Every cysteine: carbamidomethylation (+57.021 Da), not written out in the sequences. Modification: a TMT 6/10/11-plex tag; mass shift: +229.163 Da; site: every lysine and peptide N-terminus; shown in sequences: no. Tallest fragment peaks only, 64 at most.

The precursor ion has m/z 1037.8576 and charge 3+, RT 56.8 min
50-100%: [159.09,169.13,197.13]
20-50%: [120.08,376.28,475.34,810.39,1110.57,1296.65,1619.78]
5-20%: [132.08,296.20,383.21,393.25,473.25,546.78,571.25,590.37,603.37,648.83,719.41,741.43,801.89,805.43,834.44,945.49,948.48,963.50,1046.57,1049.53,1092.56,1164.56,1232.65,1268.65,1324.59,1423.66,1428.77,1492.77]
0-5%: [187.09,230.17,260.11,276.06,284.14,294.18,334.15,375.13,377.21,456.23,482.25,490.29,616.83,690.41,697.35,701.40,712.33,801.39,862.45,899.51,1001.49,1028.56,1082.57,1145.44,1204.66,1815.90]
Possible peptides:
1. M(+15.99)LLSDGTFWPVPVVCDTNDEDVK (prob. 99%)
Precursor error: +5.3 ppm
Protein's organism: Oceanidesulfovibrio marinus
Residues the ladder does not order: P10-V11, P12-V13
Marked peaks: 120.08: imm(F), 159.09: imm(W), 169.13: int(PV-CO), 197.13: int(PV), 230.17: cleaved tag, 260.11: int(VC), 276.06: int(CD), 284.14: int(WP), 294.18: int(PVP), 296.20: int(VPV), 334.15: int(FW), 375.13: int(VCD), 376.28: y1, 377.21: b1, 383.21: int(WPV), 393.25: int(PVPV), 456.23: int(PVVC), 475.34: y2, 490.29: b2, 571.25: int(PVVCD), 590.37: y3, 603.37: b3, 690.41: b4, 701.40: y4-H2O, 712.33: y10++, 719.41: y4, 741.43: b5-CH4SO, 801.39: y12-H2O++, 801.89: y12-NH3++, 805.43: b5, 810.39: y12++, 834.44: y5, 862.45: b6, 899.51: b7-CH4SO, 945.49: b7-H2O, 948.48: y6, 963.50: b7, 1001.49: y15++, 1046.57: b8-CH4SO, 1049.53: y7, 1082.57: a8, 1092.56: b8-H2O, 1110.57: b8, 1164.56: y8, 1232.65: b9-CH4SO, 1268.65: a9, 1296.65: b9, 1324.59: y9, 1423.66: y10, 1428.77: b11-CH4SO, 1492.77: b11, 1619.78: y12, 1815.90: y14

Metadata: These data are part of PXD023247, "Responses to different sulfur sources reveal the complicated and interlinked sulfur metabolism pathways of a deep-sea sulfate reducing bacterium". Material from Oceanidesulfovibrio marinus was analysed. Peptides were produced with trypsin as the protease. Precursors were fragmented using HCD; instrument: Q Exactive Plus.